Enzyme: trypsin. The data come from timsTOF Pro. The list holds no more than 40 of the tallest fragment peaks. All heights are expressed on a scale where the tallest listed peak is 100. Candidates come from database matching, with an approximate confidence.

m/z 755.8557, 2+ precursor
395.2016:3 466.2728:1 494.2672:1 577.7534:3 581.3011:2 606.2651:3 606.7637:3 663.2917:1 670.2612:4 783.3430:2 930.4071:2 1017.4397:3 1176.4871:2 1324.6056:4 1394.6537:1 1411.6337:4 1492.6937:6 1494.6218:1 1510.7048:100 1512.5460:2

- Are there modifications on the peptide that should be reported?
  Yes (carbamidomethylation on C9).

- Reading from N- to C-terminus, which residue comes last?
  Arginine, i.e. R.

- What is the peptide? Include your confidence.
  VSIGHSFIC[+57.0215]DYGR
Probability correct: 0.99

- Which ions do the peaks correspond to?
  395.20 (y3) | 670.26 (y5) | 783.34 (y6) | 930.41 (y7) | 1017.44 (y8) | 577.75 (y9²⁺) | 606.27 (y10²⁺) | 1324.61 (y11) | 1411.63 (y12) | 494.27 (b5) | 581.30 (b6) | 466.27 (a5) | 1510.70 (p) | 606.76 (y10²⁺ iso1)

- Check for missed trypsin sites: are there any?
  No missed cleavages.

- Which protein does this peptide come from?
  Nodulation protein L (Amuc_0739, B2UQ40), residues 60 to 72.

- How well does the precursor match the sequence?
  Compared with the calculated m/z (755.8590), the error amounts to -4.4 ppm.